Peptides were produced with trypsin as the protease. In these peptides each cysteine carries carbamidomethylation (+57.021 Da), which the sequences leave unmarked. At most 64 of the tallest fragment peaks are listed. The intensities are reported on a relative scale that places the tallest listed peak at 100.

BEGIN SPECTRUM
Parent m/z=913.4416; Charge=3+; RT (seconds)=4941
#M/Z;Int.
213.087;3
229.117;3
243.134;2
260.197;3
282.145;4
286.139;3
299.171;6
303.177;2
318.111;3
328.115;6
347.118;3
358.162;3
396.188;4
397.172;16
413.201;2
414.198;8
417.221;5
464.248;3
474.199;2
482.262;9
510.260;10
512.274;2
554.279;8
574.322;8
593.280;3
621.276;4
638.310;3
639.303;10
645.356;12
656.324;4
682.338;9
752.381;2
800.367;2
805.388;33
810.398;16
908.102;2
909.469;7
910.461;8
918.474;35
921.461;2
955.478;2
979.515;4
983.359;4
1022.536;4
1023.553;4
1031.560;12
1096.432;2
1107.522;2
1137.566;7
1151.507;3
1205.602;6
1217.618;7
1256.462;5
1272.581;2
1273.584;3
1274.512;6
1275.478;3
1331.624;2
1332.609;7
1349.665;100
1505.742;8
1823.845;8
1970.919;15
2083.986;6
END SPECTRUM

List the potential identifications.
1. QGLDIEIFGMEGVPDDIVQQHNQR (99%)

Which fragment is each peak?
213.09 = int(PD), 229.12 = int(LD), 243.13 = int(IE), 282.15 = b3-NH3, 286.14 = int(GLD), 299.17 = b3, 303.18 = y2, 318.11 = int(GME), 328.12 = int(PDD), 358.16 = int(DIE), 396.19 = b4-H2O, 397.17 = b4-NH3, 414.20 = b4, 417.22 = y3, 510.26 = b5-NH3, 554.28 = y4, 638.31 = b6-H2O, 639.30 = b6-NH3, 656.32 = b6, 682.34 = y5, 752.38 = b7-NH3, 810.40 = y6, 909.47 = y7, 1137.57 = y9, 1272.58 = b12-H2O, 1273.58 = b12-NH3, 1349.67 = y11, 1505.74 = y13

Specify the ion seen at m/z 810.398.
m/z 810.398 is y6: the last 6 residues (QQHNQR), charge 1+.

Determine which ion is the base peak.
Peak m/z 1349.665 -> y11: the last 11 residues (PDDIVQQHNQR), charge 1+.

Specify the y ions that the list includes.
y2, y3, y4, y5, y6, y7, y9, y11 and y13.